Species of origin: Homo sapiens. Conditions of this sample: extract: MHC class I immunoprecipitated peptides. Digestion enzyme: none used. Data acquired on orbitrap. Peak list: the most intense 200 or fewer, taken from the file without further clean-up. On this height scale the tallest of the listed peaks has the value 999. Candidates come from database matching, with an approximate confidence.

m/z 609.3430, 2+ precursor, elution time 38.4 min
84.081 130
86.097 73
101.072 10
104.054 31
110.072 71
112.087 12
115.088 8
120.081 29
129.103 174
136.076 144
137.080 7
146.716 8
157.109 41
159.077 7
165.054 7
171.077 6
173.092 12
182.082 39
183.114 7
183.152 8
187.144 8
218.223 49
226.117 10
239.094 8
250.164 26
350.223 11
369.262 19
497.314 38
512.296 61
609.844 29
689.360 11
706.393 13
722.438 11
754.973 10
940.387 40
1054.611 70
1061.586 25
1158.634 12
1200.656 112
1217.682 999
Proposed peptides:
1) RQVQPLRSAY (prob. 0.90)
Modifications: none; Monoisotopic mass: 1216.6677 Da; Precursor mass error: +3.1 ppm; Matched intensity: 59%; Protein match: Coiled-coil domain-containing protein 127 (CCDC127, Q96BQ5); Organism: Homo sapiens; Measured neutral mass: 1216.671 Da; Order not fixed by the main ion series: Q2-Q4, P5-L6, R7-A9
Identified fragments:
L/I immonium	86.097
Q immonium	101.072
R-17 immonium	112.087
Y immonium	136.076
Y immonium isotope	137.080
y1	182.082
b4	512.296
y6-17	689.360
y6	706.393
b6	722.438
y9	1061.586
parent	1217.682